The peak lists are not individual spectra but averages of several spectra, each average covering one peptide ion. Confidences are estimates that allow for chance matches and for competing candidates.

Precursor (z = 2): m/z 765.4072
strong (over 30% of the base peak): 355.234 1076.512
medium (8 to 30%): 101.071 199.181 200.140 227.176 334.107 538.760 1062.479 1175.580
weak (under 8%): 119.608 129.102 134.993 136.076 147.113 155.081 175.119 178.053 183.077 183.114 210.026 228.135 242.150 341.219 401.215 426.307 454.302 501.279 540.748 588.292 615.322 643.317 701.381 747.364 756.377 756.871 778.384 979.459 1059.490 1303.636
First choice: ILQVPSNYNPQTR
Confidence in the match: 0.99
Mods: none; Molecular formula: C67H108N20O21; Explained intensity: 78%; Stretches of unproven order: S6-N7, P10-T12
Assigned peaks: immonium Q at 101.071; immonium Y at 136.076; y1 at 175.119; a2 at 199.181; internal QV-CO at 200.140; b2 at 227.176; internal QV at 228.135; internal LQ at 242.150; internal LQV at 341.219; b3 at 355.234; a4 at 426.307; b4 at 454.302; y4 at 501.279; y9^2 at 538.760; y10^2 at 588.292; y5 at 615.322; y11-H2O^2 at 643.317; y6 at 778.384; y8 at 979.459; y9-NH3 at 1059.490; y9 at 1076.512; y10 at 1175.580; y11 at 1303.636

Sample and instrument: The sample comes from Escherichia coli. Fragmentation technique: HCD.